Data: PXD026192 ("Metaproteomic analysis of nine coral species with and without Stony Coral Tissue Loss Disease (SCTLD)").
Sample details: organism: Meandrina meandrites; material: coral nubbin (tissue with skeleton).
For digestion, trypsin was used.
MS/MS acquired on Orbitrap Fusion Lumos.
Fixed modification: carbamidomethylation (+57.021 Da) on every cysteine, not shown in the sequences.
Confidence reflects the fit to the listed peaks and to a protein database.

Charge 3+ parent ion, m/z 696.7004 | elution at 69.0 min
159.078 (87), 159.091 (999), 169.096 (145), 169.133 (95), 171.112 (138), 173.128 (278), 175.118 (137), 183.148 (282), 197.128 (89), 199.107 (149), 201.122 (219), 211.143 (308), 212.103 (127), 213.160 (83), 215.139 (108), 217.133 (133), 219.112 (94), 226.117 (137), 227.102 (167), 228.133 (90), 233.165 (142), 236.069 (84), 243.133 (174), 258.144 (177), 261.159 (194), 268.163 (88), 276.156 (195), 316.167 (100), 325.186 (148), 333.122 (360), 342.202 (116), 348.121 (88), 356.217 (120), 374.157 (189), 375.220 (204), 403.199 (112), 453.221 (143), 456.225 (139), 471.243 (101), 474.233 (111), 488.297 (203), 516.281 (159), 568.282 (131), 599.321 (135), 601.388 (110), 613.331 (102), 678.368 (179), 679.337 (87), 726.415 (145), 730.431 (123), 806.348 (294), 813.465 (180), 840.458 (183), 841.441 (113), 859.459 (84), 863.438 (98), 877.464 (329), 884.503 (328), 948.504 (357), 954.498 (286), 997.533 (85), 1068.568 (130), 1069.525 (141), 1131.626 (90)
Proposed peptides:
#1 IPAFSPLNNWAM(+15.99)ELLVEK (confidence 99%)
Bonds covered: 12 of 17 | Precursor neutral mass: 2087.079 Da | Order taken from the database: I1-P2, A3-S5, E17-K18
Peak assignments:
ion	m/z
imm W	159.09
y8	948.50
y7	877.46
y8-64	884.50
b2	211.14
b9	954.50
a2	183.15
y3	375.22
y2	276.16
b8	840.46
y7-64	813.47
y2-18	258.14
b5	516.28
int(PLN)	325.19
b7	726.42
y6	730.43
int(ELL)	356.22
int(LVE)	342.20
int(PAFS)	403.20
y5	601.39
b6	613.33
int(AM(+15.99)E)	348.12
y7-18	859.46